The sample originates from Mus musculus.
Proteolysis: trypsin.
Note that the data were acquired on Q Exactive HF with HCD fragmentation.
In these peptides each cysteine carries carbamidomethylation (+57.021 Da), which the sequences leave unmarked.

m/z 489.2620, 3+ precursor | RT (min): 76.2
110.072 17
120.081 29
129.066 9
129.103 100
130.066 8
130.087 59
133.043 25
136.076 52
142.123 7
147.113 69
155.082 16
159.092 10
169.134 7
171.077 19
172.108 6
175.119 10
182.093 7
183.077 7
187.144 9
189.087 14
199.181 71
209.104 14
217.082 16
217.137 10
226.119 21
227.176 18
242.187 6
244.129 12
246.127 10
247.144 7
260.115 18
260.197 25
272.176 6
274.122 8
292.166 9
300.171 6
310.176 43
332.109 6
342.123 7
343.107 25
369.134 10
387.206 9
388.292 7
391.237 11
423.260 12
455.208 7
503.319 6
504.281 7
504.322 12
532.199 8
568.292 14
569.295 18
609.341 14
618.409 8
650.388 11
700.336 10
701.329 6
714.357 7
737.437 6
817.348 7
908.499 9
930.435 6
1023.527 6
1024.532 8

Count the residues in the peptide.
A total of 12 residues.

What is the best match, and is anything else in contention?
* LLTDDGNKWLYK, probability 99%

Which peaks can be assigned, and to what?
129.103 [y1-H2O], 130.087 [y1-NH3], 136.076 [immonium Y], 147.113 [y1], 159.092 [immonium W], 199.181 [a2], 227.176 [b2], 292.166 [y2-H2O], 310.176 [y2], 332.109 [int. TDD], 423.260 [y3], 609.341 [y4], 737.437 [y5], 908.499 [y7], 1023.527 [y8], 1024.532 [y8 iso1]

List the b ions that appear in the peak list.
b2.